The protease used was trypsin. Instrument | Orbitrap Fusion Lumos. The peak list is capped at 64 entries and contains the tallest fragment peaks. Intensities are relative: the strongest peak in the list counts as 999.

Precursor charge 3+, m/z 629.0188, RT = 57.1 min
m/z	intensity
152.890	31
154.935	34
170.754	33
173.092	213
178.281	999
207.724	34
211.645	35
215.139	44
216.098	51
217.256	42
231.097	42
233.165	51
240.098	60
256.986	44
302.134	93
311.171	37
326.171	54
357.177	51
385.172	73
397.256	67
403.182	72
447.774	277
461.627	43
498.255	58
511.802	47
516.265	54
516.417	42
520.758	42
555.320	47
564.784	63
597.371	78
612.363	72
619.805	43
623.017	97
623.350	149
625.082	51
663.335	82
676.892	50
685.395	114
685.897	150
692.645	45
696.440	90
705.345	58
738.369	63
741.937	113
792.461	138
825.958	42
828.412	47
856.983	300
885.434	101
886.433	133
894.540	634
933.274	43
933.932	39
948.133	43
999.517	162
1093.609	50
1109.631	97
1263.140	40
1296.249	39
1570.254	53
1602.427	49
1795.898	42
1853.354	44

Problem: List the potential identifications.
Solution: TAETLFLSQPTVTVHIK, probability 99%

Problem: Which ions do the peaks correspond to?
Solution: {"b2": 173.092, "int TL": 215.139, "int SQ": 216.098, "int ET": 231.097, "b3": 302.134, "b4-H2O": 385.172, "y3": 397.256, "b4": 403.182, "y8^2": 447.774, "b5-H2O": 498.255, "y9^2": 511.802, "b5": 516.265, "y10^2": 555.320, "y5": 597.371, "prec-H2O^3": 623.017, "prec-H2O^3 M+1": 623.350, "b6": 663.335, "y12^2": 685.395, "y12^2 M+1": 685.897, "y6": 696.440, "y13^2": 741.937, "y14^2": 792.461, "y15^2": 856.983, "y8": 894.540, "y10": 1109.631}

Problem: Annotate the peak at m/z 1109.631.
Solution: m/z 1109.631 represents y10, namely the last 10 residues (SQPTVTVHIK), charge 1+.

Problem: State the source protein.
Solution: HTH-type transcriptional regulator CitR (citR, P39127), residues 21 to 37.